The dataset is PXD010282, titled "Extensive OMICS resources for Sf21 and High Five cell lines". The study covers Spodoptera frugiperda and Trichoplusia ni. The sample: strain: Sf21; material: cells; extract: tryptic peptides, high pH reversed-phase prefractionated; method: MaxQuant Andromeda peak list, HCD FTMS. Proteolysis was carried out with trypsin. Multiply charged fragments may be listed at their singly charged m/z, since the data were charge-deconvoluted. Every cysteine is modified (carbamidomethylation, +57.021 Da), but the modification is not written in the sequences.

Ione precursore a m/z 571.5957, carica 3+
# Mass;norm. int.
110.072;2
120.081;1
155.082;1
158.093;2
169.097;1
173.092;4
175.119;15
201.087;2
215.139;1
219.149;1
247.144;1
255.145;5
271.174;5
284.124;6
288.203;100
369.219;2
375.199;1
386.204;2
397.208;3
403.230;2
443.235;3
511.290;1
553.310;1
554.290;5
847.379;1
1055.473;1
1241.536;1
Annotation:
175.119,y1
375.199,y3
847.379,y7
1055.473,y9
1241.536,y11
201.087,b2
158.093,y1-NH3
173.092,a2
110.072,imm(H)
Sequences that fit:
* AESALADAHEDLDAER - strong
PTMs: none
Mass error: +0.2 ppm
Bonds covered: 6 of 15
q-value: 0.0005
Observed mass: 1711.765 Da
Specificity: one end was not made by the enzyme